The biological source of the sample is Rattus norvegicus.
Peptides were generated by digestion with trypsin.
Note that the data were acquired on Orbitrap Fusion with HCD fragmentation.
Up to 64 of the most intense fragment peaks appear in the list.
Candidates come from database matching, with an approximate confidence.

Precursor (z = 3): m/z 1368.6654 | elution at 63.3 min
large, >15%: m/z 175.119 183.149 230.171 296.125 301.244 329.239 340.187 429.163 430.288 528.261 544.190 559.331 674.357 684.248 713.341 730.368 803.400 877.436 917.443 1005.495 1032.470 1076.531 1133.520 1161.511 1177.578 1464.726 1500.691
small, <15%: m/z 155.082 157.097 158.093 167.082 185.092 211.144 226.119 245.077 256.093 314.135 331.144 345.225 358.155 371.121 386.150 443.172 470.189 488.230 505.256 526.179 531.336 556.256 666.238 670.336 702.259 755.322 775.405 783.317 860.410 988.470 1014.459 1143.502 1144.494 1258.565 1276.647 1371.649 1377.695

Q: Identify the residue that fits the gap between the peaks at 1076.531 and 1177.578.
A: Between the peaks lies a gap of 101.047, matching threonine (T), for which the residue mass is 101.048.

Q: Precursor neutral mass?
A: Result 4102.974 Da; calc: (m/z − 1.00728) × 3.

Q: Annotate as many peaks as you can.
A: 175.119 is y1 +R, 345.225 is y3 +GL, 505.256 is y4 +C[+57.0215], 730.368 is y7 +PGA, 877.436 is y8 +F, 1005.495 is y9 +Q, 1076.531 is y10 +A, 1177.578 is y11 +T, 1276.647 is y12 +V, 1377.695 is y13 +T, 1464.726 is y14 +S, 329.239 is b1 +[+229.1629]-V, 430.288 is b2 +T, 559.331 is b3 +E, 674.357 is b4 +D, 803.400 is b5 +E, 917.443 is b6 +N, 1032.470 is b7 +D, 1161.511 is b8 +E, 1258.565 is b9 +P, 1371.649 is b10 +I, 1500.691 is b11 +E, 158.093 is y1-NH3, 488.230 is y4-NH3, 713.341 is y7-NH3, 860.410 is y8-NH3, 988.470 is y9-NH3, 1014.459 is b7-H2O, 1143.502 is b8-H2O, 1144.494 is b8-NH3, 301.244 is a1, 531.336 is a3, 775.405 is a5, 1133.520 is a8, 155.082 is int. PG, 157.097 is int. PS-CO, 167.082 is int. PS-H2O, 183.149 is int. PI-CO, 185.092 is int. PS, 211.144 is int. PI, 226.119 is int. PGA, 245.077 is int. ED, 296.125 is int. PSE-H2O, 314.135 is int. PSE, 331.144 is int. C[+57.0215]GL, 340.187 is int. EPI, 386.150 is int. PGAC[+57.0215], 429.163 is int. PSED, 443.172 is int. PGAC[+57.0215]G, 544.190 is int. PSEDD, 556.256 is int. PGAC[+57.0215]GL, 230.171 is whole tag

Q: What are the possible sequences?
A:
1) [+229.1629]-VTEDENDEPIEIPSEDDGTVLLSTVTAQFPGAC[+57.0215]GLR, 0.99